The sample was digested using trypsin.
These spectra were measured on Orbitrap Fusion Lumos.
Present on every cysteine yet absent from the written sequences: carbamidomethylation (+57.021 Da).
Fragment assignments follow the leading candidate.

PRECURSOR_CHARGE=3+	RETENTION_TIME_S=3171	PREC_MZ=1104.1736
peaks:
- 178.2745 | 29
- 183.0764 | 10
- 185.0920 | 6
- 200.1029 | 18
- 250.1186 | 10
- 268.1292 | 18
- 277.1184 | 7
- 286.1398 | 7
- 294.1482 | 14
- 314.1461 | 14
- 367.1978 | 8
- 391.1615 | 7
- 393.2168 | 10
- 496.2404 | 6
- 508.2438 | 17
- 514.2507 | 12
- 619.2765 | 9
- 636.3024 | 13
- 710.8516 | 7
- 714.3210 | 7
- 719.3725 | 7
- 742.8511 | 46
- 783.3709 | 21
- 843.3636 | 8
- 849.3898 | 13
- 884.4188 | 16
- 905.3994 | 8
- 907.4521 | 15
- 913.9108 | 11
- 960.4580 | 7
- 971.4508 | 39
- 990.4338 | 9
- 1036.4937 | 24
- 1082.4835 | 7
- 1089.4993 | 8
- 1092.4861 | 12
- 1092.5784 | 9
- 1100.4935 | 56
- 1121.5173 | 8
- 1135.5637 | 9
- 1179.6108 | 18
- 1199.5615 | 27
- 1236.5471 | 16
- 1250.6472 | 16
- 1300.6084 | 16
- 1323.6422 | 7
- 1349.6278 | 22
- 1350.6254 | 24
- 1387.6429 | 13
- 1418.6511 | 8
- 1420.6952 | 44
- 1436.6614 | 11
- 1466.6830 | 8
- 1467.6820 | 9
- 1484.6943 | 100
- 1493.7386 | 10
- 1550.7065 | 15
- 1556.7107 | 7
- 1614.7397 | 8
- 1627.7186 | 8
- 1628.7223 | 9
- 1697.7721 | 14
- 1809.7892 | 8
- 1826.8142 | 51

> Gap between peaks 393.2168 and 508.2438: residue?
The step is 115.0270; aspartate (D) has residue mass 115.0269 and matches it.

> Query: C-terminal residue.
K, that is, lysine.

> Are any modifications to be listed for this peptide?
Yes. What should be reported: oxidation on M27.

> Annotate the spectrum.
294.1482 [y2 +M[+15.9949]K], 393.2168 [y3 +V], 508.2438 [y4 +D], 636.3024 [y5 +Q], 783.3709 [y6 +F], 884.4188 [y7 +T], 971.4508 [y8 +S], 1100.4935 [y9 +E], 1199.5615 [y10 +V], 1300.6084 [y11 +T], 1387.6429 [y12 +S], 1484.6943 [y13 +P], 742.8511 [y13++], 200.1029 [b2 +AQ], 314.1461 [b3 +N], 1121.5173 [b9], 1236.5471 [b10 +D], 1349.6278 [b11 +I], 1436.6614 [b12 +S], 1550.7065 [b13 +N], 1697.7721 [b14 +F], 849.3898 [b14++], 1826.8142 [b15 +E], 913.9108 [b15++], 277.1184 [y2-NH3], 619.2765 [y5-NH3], 719.3725 [y6-CH4SO], 907.4521 [y8-CH4SO], 1036.4937 [y9-CH4SO], 1082.4835 [y9-H2O], 1135.5637 [y10-CH4SO], 1323.6422 [y12-CH4SO], 1420.6952 [y13-CH4SO], 1466.6830 [y13-H2O], 710.8516 [y13-CH4SO++], 183.0764 [b2-NH3], 1418.6511 [b12-H2O], 1809.7892 [b15-NH3], 905.3994 [b15-NH3++], 185.0920 [int PS], 268.1292 [int PST-H2O], 286.1398 [int PST], 391.1615 [int NFE], 514.2507 [int PSTVE], 1350.6254 [b11 iso1], 1467.6820 [y13-H2O iso1]

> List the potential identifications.
AQNYNFVFHDISNFEPSTVESTFQDVM[+15.9949]K (99%)

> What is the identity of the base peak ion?
That peak, m/z 1484.6943, is y13: the last 13 residues (PSTVESTFQDVMK), charge 1+.